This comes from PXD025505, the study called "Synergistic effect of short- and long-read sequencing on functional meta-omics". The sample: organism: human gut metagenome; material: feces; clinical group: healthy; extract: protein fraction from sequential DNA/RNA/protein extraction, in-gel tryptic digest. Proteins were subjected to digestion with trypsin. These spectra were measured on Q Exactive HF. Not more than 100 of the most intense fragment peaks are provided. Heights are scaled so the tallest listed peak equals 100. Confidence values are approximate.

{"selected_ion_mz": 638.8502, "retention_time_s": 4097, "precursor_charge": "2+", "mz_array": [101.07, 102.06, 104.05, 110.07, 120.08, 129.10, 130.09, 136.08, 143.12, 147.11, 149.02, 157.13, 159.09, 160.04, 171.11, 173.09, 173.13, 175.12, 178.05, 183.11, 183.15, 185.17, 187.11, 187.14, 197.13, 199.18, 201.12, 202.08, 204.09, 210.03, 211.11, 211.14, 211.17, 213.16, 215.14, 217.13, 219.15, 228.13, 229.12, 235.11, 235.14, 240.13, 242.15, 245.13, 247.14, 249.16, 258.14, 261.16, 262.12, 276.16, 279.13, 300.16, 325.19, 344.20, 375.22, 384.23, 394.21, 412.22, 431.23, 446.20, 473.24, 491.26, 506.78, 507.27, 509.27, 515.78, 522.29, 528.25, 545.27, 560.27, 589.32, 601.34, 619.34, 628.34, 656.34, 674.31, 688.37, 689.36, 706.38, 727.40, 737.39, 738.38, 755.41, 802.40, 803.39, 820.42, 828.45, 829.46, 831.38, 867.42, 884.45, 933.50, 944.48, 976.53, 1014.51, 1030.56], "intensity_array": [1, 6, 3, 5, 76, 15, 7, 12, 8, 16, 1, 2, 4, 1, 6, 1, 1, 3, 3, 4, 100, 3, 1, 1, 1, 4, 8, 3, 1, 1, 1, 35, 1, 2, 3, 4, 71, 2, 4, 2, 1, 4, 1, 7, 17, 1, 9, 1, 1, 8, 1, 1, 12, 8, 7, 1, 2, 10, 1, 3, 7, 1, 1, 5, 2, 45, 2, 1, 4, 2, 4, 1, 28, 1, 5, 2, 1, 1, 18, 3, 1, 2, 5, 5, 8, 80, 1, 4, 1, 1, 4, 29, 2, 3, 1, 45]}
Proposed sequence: VFPINSPFVEK, 99%
Modifications: none | Calculated monoisotopic mass: 1275.6863 Da | Error: -0.4 ppm | Share of listed intensity explained: 85% | Cleavages seen: 10 of 10 | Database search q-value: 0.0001 | Precursor neutral mass: 1275.686 Da | Residues the ladder does not order: none
Peak identities:
m/z 147.11: y1
m/z 276.16: y2
m/z 375.22: y3
m/z 522.29: y4
m/z 619.34: y5
m/z 706.38: y6
m/z 820.42: y7
m/z 933.50: y8
m/z 1030.56: y9
m/z 515.78: y9++
m/z 589.32: y10++
m/z 247.14: b2
m/z 344.20: b3
m/z 755.41: b7
m/z 129.10: y1-H2O
m/z 130.09: y1-NH3
m/z 258.14: y2-H2O
m/z 601.34: y5-H2O
m/z 688.37: y6-H2O
m/z 802.40: y7-H2O
m/z 803.39: y7-NH3
m/z 506.78: y9-H2O++
m/z 507.27: y9-NH3++
m/z 737.39: b7-H2O
m/z 738.38: b7-NH3
m/z 219.15: a2
m/z 183.15: int PI-CO
m/z 201.12: int VE-CO
m/z 202.08: int NS
m/z 211.11: int VE-H2O
m/z 211.14: int PI
m/z 217.13: int FP-CO
m/z 228.13: int IN
m/z 229.12: int VE
m/z 245.13: int FP
m/z 325.19: int PIN
m/z 412.22: int PINS
m/z 431.23: int SPFV
m/z 446.20: int NSPF
m/z 473.24: int PFVE
m/z 509.27: int PINSP
m/z 656.34: int PINSPF
m/z 102.06: imm. E
m/z 120.08: imm. F